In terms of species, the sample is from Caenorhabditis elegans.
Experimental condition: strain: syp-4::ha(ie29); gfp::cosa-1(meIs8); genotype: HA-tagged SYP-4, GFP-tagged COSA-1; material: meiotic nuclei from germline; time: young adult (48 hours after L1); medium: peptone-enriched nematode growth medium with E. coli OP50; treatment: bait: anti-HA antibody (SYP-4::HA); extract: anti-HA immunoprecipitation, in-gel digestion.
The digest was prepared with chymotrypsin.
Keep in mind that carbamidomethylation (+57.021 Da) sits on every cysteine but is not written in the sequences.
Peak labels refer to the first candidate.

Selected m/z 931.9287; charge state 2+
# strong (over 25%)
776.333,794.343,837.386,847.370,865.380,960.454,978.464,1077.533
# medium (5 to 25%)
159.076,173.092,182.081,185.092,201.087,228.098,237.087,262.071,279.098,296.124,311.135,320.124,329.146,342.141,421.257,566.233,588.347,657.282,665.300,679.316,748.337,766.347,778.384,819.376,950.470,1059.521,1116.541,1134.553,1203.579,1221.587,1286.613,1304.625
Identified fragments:
- 182.08: y(1)
- 296.12: y(2)
- 201.09: b(2)
- 657.28: b(6)
- 794.34: b(7)
- 865.38: b(8)
- 978.46: b(9)
- 1077.53: b(10)
- 1134.55: b(11)
- 1221.59: b(12)
- 279.10: y(2)-NH3
- 776.33: b(7)-H2O
- 847.37: b(8)-H2O
- 960.45: b(9)-H2O
- 1059.52: b(10)-H2O
- 1116.54: b(11)-H2O
- 1203.58: b(12)-H2O
- 1304.63: b(13)-H2O
- 173.09: a(2)
- 766.35: a(7)
- 837.39: a(8)
- 950.47: a(9)
- 159.08: TG internal
- 421.26: HAIV internal
Best match: EAVDQNHAIVGSTTGSNY
How sure: near certain, 99%
Modified residues: none
Theoretical neutral mass: 1861.8442 Da
Explained intensity: 79%
Organism: Caenorhabditis elegans
Order not fixed by the main ion series: E1-A2, V3-N6, T13-S16